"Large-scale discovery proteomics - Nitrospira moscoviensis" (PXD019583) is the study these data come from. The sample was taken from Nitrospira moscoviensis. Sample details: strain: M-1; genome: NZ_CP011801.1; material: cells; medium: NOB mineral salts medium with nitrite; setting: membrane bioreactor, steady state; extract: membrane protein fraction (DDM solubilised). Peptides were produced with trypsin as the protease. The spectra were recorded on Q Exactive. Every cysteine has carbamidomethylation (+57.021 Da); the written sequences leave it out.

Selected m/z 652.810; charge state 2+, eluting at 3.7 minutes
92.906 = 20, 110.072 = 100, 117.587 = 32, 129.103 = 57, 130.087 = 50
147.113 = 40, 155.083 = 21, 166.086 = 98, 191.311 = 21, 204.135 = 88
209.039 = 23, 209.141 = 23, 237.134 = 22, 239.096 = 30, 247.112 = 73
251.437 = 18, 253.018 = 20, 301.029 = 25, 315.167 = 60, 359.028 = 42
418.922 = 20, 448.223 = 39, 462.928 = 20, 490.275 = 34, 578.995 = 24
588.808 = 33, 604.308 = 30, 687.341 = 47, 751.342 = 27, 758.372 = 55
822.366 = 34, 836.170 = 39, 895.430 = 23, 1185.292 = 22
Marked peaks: immonium H (110.072), y(2) (204.135), b(2) (247.112), y(3)-NH3 (315.167), y(1)-H2O (129.103), y(1)-NH3 (130.087), y(7)-CH4SO (687.341), y(1) (147.113), b(5)-CH4SO (490.275), y(6) (604.308), y(7) (751.342)
Potential peptides:
  VM[+15.9949]VHAM[+15.9949]GTNQGK	very strong, 99%
PTMs: oxidation on M2 and oxidation on M6 | Formula: C52H89N17O18S2 | Share of listed intensity explained: 46% | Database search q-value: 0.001 | Species: Nitrospira moscoviensis